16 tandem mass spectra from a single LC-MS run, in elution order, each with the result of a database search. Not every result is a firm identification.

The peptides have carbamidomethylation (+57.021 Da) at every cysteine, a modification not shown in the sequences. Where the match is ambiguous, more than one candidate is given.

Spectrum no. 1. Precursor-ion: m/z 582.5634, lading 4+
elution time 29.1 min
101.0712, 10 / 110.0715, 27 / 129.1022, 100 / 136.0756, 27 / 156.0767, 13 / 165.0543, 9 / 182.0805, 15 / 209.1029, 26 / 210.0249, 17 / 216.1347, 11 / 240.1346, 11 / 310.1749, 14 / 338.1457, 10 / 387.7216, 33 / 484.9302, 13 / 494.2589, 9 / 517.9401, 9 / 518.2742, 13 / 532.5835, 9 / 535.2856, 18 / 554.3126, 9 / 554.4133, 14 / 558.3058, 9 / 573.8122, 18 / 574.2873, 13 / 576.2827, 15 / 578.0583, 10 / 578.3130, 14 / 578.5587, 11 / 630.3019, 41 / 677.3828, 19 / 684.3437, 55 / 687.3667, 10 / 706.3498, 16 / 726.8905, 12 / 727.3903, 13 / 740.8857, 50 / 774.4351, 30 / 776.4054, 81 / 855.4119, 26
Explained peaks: 677.3828 y6, 774.4351 y7, 387.7216 y7^2, 209.1029 b2, 338.1457 b3, 684.3437 b12^2, 740.8857 b13^2, 494.2589 b13^3, 776.4054 b14^2, 517.9401 b14^3, 216.1347 int(SK), 101.0712 imm(Q), 110.0715 imm(H), 518.2742 b14^3 iso1
Suggested sequence: AHEKKCISRGEALAPTTQSKL picked at isotope +2
How sure: strong
Molecular formula: C98H169N31O32S
Calculated mass: 2324.2271 Da
Bond coverage: 6 of 20
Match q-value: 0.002

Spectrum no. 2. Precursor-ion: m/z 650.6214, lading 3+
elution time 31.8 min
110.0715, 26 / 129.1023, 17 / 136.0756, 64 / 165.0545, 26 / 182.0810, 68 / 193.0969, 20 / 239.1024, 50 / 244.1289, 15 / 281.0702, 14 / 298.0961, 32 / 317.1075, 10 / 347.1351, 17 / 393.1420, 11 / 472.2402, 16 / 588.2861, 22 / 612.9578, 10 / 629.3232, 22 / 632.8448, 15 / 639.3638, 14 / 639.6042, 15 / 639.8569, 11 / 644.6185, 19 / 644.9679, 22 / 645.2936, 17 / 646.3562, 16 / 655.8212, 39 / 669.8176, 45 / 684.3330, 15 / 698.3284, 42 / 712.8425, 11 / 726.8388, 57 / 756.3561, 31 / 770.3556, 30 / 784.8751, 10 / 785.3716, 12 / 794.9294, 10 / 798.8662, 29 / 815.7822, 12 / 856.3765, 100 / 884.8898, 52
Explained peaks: 182.0810 y1, 239.1024 y2, 588.2861 b14^2, 669.8176 b15^2, 698.3284 b16^2, 726.8388 b17^2, 770.3556 b18^2, 798.8662 b19^2, 856.3765 b20^2, 884.8898 b21^2, 393.1420 y4-18, 644.6185 prec-18^3, 317.1075 int(GSGD), 136.0756 imm(Y)
Suggested sequence: SGRGGFGGSR[Dimethyl]GGGGYGGSGDGY
How sure: very weak
Other candidates: SGR[Dimethyl]GGFGGSRGGGGYGGSGDGY (very weak)
The doubt is over which residue is modified.

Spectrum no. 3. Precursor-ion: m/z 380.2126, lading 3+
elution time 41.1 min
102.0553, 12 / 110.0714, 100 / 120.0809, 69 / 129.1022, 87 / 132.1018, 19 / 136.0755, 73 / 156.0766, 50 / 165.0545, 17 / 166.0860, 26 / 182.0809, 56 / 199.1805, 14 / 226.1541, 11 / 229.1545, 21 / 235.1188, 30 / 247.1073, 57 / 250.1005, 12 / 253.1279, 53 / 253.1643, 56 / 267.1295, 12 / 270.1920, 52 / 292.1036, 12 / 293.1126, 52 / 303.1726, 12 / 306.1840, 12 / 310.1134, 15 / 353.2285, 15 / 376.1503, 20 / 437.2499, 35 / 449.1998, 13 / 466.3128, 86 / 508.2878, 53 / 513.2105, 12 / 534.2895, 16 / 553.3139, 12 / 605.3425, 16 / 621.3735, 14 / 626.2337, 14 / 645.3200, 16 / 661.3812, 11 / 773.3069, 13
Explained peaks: 182.0809 y1, 437.2499 y3, 508.2878 y4, 605.3425 y5, 303.1726 y5^2, 534.2895 b4, 102.0553 imm(E), 136.0755 imm(Y)
Suggested sequence: LKEYPAVRY
How sure: very strong
Molecular formula: C54H83N13O14
Calculated mass: 1137.6182 Da
Bond coverage: 4 of 8
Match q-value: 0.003
Peptide ends: one end was not made by the enzyme

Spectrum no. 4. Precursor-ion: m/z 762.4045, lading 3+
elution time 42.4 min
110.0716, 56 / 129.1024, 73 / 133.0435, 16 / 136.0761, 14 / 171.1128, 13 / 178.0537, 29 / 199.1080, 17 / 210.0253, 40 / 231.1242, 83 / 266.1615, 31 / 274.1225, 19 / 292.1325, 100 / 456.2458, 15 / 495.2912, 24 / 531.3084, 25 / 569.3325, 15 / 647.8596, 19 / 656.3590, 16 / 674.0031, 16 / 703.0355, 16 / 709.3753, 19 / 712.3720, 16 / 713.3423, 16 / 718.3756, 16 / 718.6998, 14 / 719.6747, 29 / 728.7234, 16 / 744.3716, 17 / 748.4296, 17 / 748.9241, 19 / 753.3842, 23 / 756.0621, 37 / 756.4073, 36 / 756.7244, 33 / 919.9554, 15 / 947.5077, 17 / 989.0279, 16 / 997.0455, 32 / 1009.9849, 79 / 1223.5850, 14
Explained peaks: 292.1325 y2, 1223.5850 y12, 199.1080 b2, 456.2458 b4, 569.3325 b5, 531.3084 b10^2, 947.5077 b19^2, 997.0455 b20^2, 274.1225 y2-18, 171.1128 a2, 756.0621 prec-18^3, 110.0716 imm(H), 133.0435 imm(C(cam))
Suggested sequence: TPEKIKGGIHTADTKTAGSVCL picked at isotope +1
How sure: strong
Molecular formula: C97H166N28O33S
Calculated mass: 2283.1893 Da
Bond coverage: 6 of 21
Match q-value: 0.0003

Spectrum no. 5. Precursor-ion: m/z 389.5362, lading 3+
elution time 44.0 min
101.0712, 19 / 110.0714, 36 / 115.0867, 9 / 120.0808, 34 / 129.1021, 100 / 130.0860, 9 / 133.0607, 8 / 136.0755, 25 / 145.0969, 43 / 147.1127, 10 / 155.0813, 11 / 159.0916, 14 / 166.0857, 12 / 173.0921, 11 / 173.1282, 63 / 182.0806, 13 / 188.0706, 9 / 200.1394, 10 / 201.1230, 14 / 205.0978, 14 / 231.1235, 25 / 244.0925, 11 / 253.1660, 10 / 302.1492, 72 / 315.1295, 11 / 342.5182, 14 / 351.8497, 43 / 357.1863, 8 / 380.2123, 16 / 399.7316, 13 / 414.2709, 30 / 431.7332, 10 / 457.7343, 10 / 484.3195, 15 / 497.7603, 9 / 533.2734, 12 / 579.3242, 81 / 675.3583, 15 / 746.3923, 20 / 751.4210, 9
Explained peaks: 205.0978 y1, 302.1492 y2, 751.4210 y6, 497.7603 y8^2, 533.2734 y9^2, 173.0921 b2, 431.7332 y7-17^2, 155.0813 b2-18, 145.0969 a2, 315.1295 int(ADQ), 101.0712 imm(Q), 110.0714 imm(H), 159.0916 imm(W)
Suggested sequence: TADQALKHPW
How sure: very strong
Molecular formula: C53H79N15O15
Calculated mass: 1165.5880 Da
Bond coverage: 5 of 9
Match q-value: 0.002
Peptide ends: one end was not made by the enzyme

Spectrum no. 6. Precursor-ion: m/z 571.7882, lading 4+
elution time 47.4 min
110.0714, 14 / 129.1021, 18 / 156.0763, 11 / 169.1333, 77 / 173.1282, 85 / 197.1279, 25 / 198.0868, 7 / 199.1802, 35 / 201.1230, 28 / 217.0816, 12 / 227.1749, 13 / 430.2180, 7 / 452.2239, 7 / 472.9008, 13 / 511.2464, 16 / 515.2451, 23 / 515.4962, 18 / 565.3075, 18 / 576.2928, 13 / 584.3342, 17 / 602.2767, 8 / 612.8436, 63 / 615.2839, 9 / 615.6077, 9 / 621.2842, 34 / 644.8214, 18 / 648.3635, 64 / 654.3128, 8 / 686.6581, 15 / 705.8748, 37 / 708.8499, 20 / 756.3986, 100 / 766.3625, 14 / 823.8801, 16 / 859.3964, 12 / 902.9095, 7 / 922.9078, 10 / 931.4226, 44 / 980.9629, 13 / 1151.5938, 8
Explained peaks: 452.2239 y3, 565.3075 y4, 576.2928 y9^2, 644.8214 y10^2, 430.2180 y10^3, 708.8499 y12^2, 472.9008 y12^3, 766.3625 y13^2, 511.2464 y13^3, 823.8801 y14^2, 859.3964 y15^2, 902.9095 y16^2, 602.2767 y16^3, 931.4226 y17^2, 621.2842 y17^3, 980.9629 y18^2, 654.3128 y18^3, 686.6581 y19^3, 515.2451 y19^4, 227.1749 b2, 922.9078 y17-17^2, 199.1802 a2, 110.0714 imm(H), 515.4962 y19^4 iso1
Suggested sequence: LLPVGSADDGAHSQNEKLNRY
How sure: very strong
Molecular formula: C97H154N30O34
Calculated mass: 2283.1244 Da
Bond coverage: 12 of 20
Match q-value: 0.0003
Peptide ends: one end was not made by the enzyme

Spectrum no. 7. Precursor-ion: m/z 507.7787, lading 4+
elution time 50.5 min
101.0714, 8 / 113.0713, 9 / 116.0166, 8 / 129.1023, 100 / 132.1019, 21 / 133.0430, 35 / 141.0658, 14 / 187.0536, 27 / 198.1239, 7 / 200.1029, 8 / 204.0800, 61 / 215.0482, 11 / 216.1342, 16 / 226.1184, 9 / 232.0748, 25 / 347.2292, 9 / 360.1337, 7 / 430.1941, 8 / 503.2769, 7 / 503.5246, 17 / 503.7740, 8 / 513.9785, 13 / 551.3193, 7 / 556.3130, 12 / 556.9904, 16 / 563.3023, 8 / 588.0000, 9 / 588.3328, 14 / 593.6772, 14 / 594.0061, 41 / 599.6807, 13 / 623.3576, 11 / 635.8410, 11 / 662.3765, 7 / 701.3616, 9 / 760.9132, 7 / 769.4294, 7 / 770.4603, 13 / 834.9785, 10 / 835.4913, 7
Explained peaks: 132.1019 y1, 347.2292 y3, 563.3023 y5, 662.3765 y6, 770.4603 y14^2, 513.9785 y14^3, 834.9785 y15^2, 556.9904 y15^3, 599.6807 y16^3, 623.3576 y17^3, 232.0748 b2, 360.1337 b3, 133.0430 a1, 204.0800 a2, 503.2769 prec-18^4, 503.5246 prec-17^4, 198.1239 int(PQ-28), 200.1029 int(AQ), 216.1342 int(SK), 226.1184 int(PQ), 101.0714 imm(Q), 503.7740 prec-17^4 iso1
Suggested sequence: CAQEGVIRVKPQVSESKL
How sure: strong
Molecular formula: C86H150N26O28S
Calculated mass: 2027.0834 Da
Bond coverage: 8 of 17
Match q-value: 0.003
Peptide ends: one end was not made by the enzyme

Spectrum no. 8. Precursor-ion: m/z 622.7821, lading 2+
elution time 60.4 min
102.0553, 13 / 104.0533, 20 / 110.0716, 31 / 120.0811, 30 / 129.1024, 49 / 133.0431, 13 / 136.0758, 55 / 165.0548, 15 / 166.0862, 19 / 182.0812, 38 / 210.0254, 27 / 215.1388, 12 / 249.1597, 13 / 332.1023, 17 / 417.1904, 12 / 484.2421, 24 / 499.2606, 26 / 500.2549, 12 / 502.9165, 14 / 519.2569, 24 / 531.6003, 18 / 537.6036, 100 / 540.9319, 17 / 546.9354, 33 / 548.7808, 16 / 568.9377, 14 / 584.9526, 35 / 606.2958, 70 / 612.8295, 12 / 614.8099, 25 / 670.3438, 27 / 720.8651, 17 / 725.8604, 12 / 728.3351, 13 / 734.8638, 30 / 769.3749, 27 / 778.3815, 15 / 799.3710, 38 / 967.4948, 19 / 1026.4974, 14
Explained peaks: 166.0862 y1, 728.3351 y6, 799.3710 y7, 1026.4974 y10, 332.1023 b4, 133.0431 a1, 120.0811 imm(F), 136.0758 imm(Y)
Suggested sequence: CGGGIAADRGYF picked at isotope +1
How sure: strong
Molecular formula: C53H78N16O17S
Calculated mass: 1242.5452 Da
Bond coverage: 5 of 11
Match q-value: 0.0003

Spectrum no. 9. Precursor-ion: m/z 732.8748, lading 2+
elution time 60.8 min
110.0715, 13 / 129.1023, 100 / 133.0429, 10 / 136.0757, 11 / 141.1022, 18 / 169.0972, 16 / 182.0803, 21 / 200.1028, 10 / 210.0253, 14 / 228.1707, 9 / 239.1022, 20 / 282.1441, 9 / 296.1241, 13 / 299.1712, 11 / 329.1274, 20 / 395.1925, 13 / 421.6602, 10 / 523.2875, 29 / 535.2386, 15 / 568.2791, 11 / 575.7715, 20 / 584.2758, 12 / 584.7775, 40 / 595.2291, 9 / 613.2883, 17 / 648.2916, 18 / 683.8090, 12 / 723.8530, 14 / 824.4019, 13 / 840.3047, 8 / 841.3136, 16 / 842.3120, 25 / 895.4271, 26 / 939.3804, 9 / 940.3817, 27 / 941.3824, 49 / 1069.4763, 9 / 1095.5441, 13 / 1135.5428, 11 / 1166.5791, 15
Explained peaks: 182.0803 y1, 895.4271 y9, 1095.5441 y11, 1166.5791 y12, 200.1028 b2, 299.1712 b3, 282.1441 b3-17, 136.0757 imm(Y)
Suggested sequence: QAVASIAGGIRN[Deamidated]GSY
How sure: moderate

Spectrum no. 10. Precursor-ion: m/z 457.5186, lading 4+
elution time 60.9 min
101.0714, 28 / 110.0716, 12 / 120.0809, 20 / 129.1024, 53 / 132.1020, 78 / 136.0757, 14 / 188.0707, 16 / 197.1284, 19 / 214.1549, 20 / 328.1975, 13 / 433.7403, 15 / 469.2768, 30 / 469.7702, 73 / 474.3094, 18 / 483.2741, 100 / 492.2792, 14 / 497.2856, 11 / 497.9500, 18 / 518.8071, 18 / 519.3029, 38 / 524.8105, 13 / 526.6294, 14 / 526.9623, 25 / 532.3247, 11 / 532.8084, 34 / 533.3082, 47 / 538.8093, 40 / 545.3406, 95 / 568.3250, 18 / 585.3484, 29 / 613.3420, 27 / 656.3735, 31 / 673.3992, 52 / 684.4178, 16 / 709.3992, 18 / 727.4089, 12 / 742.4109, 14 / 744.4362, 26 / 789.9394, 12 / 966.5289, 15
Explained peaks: 132.1020 y1, 545.3406 y5, 673.3992 y6, 744.4362 y7, 492.2792 b9^2, 656.3735 y6-17, 328.1975 y6-18^2, 727.4089 y7-17, 433.7403 b8-18^2, 966.5289 b9-17, 483.2741 b9-18^2, 532.8084 b10-18^2, 568.3250 b11-18^2, 789.9394 b15-17^2, 101.0714 a1, 214.1549 a2, 533.3082 b10-18^2 iso1
Suggested sequence: QLKEKEAGVVAQARSVL picked at isotope +1
How sure: strong
Molecular formula: C79H140N24O25
Calculated mass: 1825.0421 Da
Bond coverage: 5 of 16
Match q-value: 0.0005

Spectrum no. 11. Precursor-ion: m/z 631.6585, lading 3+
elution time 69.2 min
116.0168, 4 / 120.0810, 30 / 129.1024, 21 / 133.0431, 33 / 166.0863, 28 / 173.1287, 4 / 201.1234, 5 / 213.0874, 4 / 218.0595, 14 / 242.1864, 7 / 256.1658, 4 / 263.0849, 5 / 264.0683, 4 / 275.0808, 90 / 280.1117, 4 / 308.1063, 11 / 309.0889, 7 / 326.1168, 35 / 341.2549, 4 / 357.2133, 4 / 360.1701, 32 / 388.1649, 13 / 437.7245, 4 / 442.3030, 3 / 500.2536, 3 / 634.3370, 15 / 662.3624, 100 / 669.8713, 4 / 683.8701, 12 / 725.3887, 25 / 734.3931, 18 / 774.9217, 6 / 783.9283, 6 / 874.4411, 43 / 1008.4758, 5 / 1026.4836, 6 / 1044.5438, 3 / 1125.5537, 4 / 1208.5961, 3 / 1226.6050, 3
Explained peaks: 166.0863 y1, 326.1168 y2, 242.1864 b2, 341.2549 b3, 442.3030 b4, 634.3370 b11^2, 683.8701 b12^2, 734.3931 b13^2, 783.9283 b14^2, 308.1063 y2-18, 725.3887 b13-18^2, 774.9217 b14-18^2, 120.0810 imm(F), 133.0431 imm(C(cam))
Suggested sequence: IKVTPQREEGEVTVCF picked at isotope +1
How sure: very strong
Molecular formula: C82H134N22O27S
Calculated mass: 1890.9509 Da
Bond coverage: 8 of 15
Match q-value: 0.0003

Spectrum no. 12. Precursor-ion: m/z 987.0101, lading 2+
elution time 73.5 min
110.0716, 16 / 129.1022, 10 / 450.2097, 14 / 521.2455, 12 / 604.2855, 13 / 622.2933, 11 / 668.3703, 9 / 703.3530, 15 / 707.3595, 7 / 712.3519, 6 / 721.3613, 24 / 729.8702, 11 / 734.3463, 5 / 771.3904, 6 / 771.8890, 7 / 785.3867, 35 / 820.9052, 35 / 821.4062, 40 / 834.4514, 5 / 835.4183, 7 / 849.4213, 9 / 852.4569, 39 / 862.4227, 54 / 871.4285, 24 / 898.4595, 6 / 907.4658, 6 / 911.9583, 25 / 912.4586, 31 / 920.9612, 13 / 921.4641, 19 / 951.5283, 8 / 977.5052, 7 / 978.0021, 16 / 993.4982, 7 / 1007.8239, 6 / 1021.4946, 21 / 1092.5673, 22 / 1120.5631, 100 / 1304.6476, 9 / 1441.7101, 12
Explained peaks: 668.3703 y6, 852.4569 y8, 951.5283 y9, 734.3463 b6, 1021.4946 b9, 1120.5631 b10, 1304.6476 b12, 1441.7101 b13, 721.3613 b13^2, 785.3867 b14^2, 820.9052 b15^2, 871.4285 b16^2, 920.9612 b17^2, 834.4514 y8-18, 712.3519 b13-18^2, 862.4227 b16-18^2, 911.9583 b17-18^2, 993.4982 a9, 1092.5673 a10, 977.5052 prec-18^2, 978.0021 prec-17^2, 450.2097 int(PSHQ), 521.2455 int(PSHQA), 622.2933 int(PSHQAT), 110.0716 imm(H), 821.4062 b15^2 iso1, 912.4586 b17-18^2 iso1, 921.4641 b17^2 iso1
Suggested sequence: YEDRGITSVVPSHQATVL picked at isotope +1
How sure: very strong
Molecular formula: C86H138N24O29
Calculated mass: 1971.0062 Da
Bond coverage: 9 of 17
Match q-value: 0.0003

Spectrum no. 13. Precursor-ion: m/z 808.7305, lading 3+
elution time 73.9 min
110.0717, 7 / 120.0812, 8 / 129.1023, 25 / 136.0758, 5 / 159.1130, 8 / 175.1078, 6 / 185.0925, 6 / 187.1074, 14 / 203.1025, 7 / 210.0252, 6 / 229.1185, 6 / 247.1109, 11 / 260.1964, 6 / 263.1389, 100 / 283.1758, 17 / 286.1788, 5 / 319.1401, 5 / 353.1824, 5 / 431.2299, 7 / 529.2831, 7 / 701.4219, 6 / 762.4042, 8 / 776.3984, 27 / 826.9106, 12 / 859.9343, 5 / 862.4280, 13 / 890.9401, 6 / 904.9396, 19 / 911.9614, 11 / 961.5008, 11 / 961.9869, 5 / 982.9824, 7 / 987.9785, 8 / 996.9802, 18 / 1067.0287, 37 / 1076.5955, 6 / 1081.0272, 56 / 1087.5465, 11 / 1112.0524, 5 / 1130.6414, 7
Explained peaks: 263.1389 y2, 431.2299 y4, 776.3984 b16^2, 904.9396 b18^2, 996.9802 b20^2, 1081.0272 b22^2, 987.9785 b20-18^2, 159.1130 int(SV-28), 185.0925 int(PS), 187.1074 int(SV), 353.1824 int(PSPA), 120.0812 imm(F)
Suggested sequence: SSVRRGSGAPEAEGPLPCPSPAPF picked at isotope +1
How sure: weak

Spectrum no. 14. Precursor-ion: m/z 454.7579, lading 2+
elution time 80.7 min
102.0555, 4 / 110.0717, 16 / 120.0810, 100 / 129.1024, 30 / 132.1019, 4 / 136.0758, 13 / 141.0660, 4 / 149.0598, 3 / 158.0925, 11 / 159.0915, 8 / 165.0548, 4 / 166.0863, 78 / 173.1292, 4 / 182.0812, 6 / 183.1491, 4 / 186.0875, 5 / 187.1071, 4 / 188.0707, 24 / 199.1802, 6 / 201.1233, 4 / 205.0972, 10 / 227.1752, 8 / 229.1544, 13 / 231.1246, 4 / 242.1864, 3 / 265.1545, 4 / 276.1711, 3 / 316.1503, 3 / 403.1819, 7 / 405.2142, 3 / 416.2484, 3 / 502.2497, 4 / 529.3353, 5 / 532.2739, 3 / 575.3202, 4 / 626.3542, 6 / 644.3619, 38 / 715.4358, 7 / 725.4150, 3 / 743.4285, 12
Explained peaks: 166.0863 y1, 265.1545 y2, 242.1864 b2, 416.2484 b4, 529.3353 b5, 644.3619 b6, 743.4285 b7, 626.3542 b6-18, 725.4150 b7-18, 715.4358 a7, 173.1292 int(LS-28), 201.1233 int(LS), 316.1503 int(SLD), 403.1819 int(SSLD), 120.0810 imm(F)
Suggested sequence: KLSSLDVF
How sure: very strong
Molecular formula: C42H69N9O13
Calculated mass: 907.5015 Da
Bond coverage: 5 of 7
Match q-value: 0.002
Peptide ends: one end was not made by the enzyme

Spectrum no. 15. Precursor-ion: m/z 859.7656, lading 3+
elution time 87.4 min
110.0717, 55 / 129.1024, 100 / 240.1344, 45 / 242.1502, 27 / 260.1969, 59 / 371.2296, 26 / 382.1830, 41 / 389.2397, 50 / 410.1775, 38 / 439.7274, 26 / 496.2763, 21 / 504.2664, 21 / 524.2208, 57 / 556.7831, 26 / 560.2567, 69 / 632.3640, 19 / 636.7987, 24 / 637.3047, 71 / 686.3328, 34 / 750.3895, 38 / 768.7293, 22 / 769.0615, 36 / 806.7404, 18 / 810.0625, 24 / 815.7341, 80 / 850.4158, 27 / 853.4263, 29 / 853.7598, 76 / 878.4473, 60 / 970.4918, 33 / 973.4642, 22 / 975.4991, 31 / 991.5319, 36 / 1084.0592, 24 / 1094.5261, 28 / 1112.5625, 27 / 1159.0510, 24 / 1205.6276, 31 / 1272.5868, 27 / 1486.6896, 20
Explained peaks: 260.1969 y2, 389.2397 y3, 504.2664 y4, 632.3640 y5, 975.4991 y8, 1112.5625 y9, 556.7831 y9^2, 1272.5868 y10, 636.7987 y10^2, 686.3328 y11^2, 1486.6896 y12, 970.4918 y16^2, 1084.0592 y18^2, 768.7293 y19^3, 806.7404 y20^3, 410.1775 b4, 524.2208 b5, 637.3047 b6, 750.3895 b7, 878.4473 b8, 439.7274 b8^2, 991.5319 b9, 1205.6276 b11, 1094.5261 b19^2, 1159.0510 b20^2, 371.2296 y3-18, 382.1830 a4, 853.4263 prec-18^3, 853.7598 prec-17^3, 242.1502 int(LQ), 110.0717 imm(H), 769.0615 y19^3 iso1
Suggested sequence: SANHNILQIVDVCHDVEKDEKL picked at isotope +1
How sure: very strong
Molecular formula: C109H178N32O38S
Calculated mass: 2575.2701 Da
Bond coverage: 17 of 21
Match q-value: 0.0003

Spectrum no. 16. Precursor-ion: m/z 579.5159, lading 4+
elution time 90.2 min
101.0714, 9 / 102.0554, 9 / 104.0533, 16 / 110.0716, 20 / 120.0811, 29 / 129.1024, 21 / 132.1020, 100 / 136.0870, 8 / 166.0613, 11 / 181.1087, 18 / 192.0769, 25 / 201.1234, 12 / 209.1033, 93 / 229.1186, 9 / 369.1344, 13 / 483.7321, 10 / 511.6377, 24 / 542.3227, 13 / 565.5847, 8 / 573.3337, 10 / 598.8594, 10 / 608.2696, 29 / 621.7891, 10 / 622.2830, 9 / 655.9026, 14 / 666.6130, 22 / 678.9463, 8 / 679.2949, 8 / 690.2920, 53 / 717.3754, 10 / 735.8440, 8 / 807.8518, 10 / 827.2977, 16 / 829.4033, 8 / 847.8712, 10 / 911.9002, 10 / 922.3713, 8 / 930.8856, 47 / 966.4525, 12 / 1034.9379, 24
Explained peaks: 132.1020 y1, 209.1033 b2, 369.1344 b3, 827.2977 b7, 847.8712 b14^2, 565.5847 b14^3, 911.9002 b15^2, 608.2696 b15^3, 1034.9379 b17^2, 690.2920 b17^3, 181.1087 a2, 201.1234 int(DL-28), 229.1186 int(DL), 101.0714 imm(Q), 102.0554 imm(E), 104.0533 imm(M), 110.0716 imm(H), 120.0811 imm(F)
Suggested sequence: AHCDDLDFEHRQGLQMDIL picked at isotope +2
How sure: strong
Molecular formula: C97H149N29O33S2
Calculated mass: 2312.0314 Da
Bond coverage: 7 of 18
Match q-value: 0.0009

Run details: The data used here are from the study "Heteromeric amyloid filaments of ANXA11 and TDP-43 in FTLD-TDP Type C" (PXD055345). The sample was prepared from Homo sapiens. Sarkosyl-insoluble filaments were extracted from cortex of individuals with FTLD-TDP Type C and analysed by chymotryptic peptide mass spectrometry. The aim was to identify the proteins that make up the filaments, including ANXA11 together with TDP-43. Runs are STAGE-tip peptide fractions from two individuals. Sarkosyl-insoluble filaments, HFIP disassembly, urea, reduction/alkylation, chymotrypsin digestion, STAGE-tip fractionation (5-60% MeCN), nanoLC C18, Q Exactive Plus, DDA top15. Conditions of this sample: material: prefrontal cortex, sarkosyl-insoluble filament extract; clinical group: FTLD-TDP type C; extract: sarkosyl-insoluble, chymotrypsin digest; fraction: 3. Proteolysis was carried out with chymotrypsin. These are HCD spectra acquired on Q Exactive Plus.